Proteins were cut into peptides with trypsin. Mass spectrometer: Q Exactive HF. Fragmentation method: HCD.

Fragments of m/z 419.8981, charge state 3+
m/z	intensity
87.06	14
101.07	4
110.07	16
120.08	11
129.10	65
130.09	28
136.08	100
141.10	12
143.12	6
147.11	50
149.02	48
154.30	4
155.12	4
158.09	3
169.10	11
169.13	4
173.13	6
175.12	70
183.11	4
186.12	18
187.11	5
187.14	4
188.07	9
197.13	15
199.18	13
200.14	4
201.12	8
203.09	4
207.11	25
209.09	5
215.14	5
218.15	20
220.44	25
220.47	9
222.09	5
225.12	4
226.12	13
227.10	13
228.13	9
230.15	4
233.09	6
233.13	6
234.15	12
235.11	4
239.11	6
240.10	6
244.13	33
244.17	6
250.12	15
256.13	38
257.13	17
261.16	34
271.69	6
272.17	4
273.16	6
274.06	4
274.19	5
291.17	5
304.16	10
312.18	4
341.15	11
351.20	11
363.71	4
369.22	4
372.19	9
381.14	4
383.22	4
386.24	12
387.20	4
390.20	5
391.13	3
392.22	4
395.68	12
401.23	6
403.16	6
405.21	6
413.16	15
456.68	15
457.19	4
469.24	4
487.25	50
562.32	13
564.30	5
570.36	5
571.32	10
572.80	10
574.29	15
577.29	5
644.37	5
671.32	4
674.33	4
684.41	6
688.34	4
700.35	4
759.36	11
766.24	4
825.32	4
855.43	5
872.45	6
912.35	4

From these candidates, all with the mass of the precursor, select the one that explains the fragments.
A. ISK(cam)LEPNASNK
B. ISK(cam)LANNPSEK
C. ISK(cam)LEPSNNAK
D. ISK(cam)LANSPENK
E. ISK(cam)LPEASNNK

Candidate D: ISK(cam)LANSPENK.

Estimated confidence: 90%
Peak identities: N immonium = 87.06; y1-H2O = 129.10; y1-NH3 = 130.09; y1 = 147.11; a2 = 173.13; b2-H2O = 183.11; b2 = 201.12; y4²⁺ = 244.13; y2 = 261.16; int PEN = 341.15; b3-NH3 = 369.22; y3-H2O = 372.19; b3 = 386.24; y3 = 390.20; y4-H2O = 469.24; y4 = 487.25; y10-NH3²⁺ = 564.30; b5 = 570.36; y10²⁺ = 572.80; y5 = 574.29; b6 = 684.41; y7 = 759.36; y8-NH3 = 855.43; y8 = 872.45